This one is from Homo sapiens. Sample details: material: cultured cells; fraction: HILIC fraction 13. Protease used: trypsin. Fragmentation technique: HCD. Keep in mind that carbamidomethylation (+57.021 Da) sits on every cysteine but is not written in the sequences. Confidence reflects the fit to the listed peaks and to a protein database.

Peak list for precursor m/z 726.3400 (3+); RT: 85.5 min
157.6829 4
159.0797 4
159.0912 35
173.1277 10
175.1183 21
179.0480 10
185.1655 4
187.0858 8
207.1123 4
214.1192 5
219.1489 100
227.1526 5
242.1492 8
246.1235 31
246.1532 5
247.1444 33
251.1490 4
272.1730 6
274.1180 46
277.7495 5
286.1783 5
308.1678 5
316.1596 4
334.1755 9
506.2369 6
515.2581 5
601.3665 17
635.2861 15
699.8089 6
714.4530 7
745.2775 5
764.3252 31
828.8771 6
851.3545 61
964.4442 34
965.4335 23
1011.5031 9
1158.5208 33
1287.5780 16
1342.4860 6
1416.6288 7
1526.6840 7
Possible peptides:
#1 VFSWLQQEGHLSEEEMAR selected as M+1	0.90
PTMs: none | Molecular formula: C95H142N26O31S | From protein: Trifunctional purine biosynthetic protein adenosine-3 (GART, P22102) | Location: 712-729 | Organism: Homo sapiens | Measured neutral mass: 2175.998 Da (M+1 peak) | Residues whose order the peaks leave open: V1-F2, L5-Q7, G9-H10, E15-M16
Matched peaks: 175.1183 (y1), 246.1532 (y2), 506.2369 (y4), 635.2861 (y5), 764.3252 (y6), 851.3545 (y7), 964.4442 (y8), 1158.5208 (y10), 1287.5780 (y11), 828.8771 (y14^2), 965.4335 (y16^2), 247.1444 (b2), 334.1755 (b3), 699.8089 (y12-NH3^2), 316.1596 (b3-H2O), 219.1489 (a2), 242.1492 (int(LQ)), 246.1235 (int(SW-CO)), 251.1490 (int(HL)), 274.1180 (int(SW)), 515.2581 (int(SWLQ)), 159.0912 (Imm-W)